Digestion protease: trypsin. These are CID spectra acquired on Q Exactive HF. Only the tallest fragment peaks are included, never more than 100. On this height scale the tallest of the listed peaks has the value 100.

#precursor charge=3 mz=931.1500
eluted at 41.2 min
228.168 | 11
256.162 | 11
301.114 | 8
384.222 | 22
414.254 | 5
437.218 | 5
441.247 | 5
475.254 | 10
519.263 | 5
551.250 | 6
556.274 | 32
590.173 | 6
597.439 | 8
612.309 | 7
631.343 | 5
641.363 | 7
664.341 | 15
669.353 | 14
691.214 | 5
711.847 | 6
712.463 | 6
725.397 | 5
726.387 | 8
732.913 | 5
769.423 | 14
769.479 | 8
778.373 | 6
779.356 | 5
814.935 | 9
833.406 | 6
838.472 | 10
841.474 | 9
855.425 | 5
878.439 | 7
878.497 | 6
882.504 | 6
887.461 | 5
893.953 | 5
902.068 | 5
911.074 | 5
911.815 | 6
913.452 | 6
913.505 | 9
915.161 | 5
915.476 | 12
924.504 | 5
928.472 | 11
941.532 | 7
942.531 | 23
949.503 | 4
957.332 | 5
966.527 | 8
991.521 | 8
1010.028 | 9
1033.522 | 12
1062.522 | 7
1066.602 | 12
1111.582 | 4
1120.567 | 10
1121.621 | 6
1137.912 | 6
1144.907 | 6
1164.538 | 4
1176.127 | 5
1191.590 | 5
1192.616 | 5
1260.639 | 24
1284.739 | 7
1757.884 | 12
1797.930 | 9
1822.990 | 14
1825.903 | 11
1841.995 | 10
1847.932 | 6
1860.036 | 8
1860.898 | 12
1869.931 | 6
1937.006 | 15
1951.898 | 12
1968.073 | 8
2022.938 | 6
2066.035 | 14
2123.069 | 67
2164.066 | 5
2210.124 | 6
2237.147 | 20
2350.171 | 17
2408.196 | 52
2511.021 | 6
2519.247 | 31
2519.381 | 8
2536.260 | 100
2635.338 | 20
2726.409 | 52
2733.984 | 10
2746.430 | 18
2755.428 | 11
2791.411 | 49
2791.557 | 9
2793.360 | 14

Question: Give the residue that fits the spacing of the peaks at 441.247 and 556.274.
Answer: Gap of 115.027 observed, consistent with residue mass 115.027 for aspartate (D).

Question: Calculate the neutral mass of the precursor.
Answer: 2790.428 Da, found by subtracting 1.00728 from the m/z and multiplying the difference by 3.

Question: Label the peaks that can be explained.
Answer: a2 = 228.17, b2 = 256.16, internal-QGD = 301.11, b3 = 384.22, b4 = 441.25, y5 = 475.25, b5 = 556.27, y6 = 612.31, a6 = 641.36, b6 = 669.35, y7 = 725.40, b7 = 726.39, y8 = 838.47, b8 = 855.43, y9-H2O = 949.50, y19 2+ = 1033.52, y10 = 1066.60, y17-H2O = 1847.93, y18 = 1937.01, y19 = 2066.04, y20 = 2123.07, y23 = 2408.20, y24-NH3 = 2519.25, y24 = 2536.26, y25 = 2635.34, precursor = 2791.41

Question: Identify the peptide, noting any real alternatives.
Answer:
#1 [+57.0215]-VVQGDIGEANEDVTQIVEILHSGPSK, probability 0.85

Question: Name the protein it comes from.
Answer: ATP-dependent RNA helicase DDX42 (Ddx42, Q810A7), residues 459 to 484.